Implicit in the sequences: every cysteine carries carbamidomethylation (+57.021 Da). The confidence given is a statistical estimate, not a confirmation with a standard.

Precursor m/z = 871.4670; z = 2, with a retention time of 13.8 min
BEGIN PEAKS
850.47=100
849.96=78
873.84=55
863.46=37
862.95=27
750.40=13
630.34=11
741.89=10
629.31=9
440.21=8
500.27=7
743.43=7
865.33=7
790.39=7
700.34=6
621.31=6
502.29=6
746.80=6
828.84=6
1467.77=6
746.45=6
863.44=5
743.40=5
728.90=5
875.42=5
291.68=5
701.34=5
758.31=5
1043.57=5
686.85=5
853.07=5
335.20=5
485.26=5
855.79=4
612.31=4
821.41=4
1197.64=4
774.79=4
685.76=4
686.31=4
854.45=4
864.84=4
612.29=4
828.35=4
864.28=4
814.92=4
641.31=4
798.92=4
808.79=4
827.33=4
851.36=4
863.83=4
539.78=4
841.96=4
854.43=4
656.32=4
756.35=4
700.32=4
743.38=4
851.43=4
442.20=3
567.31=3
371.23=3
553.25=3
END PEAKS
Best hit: LEKEEAK(+43.01)QIQNLQK [moderate]; alternatively LEKEEAKQIQNLQK(+43.01) [very weak]
Observed mass: 1740.919 Da
Interpreted peaks (best match):
- 863.46: prec-NH3²⁺ M+1
- 862.95: prec-NH3²⁺
- 750.40: y(12)²⁺
- 630.34: y(5)
- 741.89: y(12)-NH3²⁺
- 629.31: b(5)
- 500.27: b(4)
- 743.43: y(6)
- 700.34: b(6)
- 502.29: y(4)
- 1467.77: b(12)
- 485.26: y(4)-NH3
- 612.31: b(10)-NH3²⁺
- 854.45: y(7)-NH3
- 612.29: b(5)-NH3
- 814.92: y(13)²⁺
- 854.43: b(7)-NH3
- 371.23: b(3)

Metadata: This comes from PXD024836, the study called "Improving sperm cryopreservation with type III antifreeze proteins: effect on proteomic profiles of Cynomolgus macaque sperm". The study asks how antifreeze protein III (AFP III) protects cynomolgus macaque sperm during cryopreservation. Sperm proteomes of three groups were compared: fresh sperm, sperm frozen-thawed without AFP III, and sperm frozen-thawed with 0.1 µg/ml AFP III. The sample: organism: Macaca fascicularis; material: sperm. Proteolysis: trypsin. Source instrument: timsTOF Pro.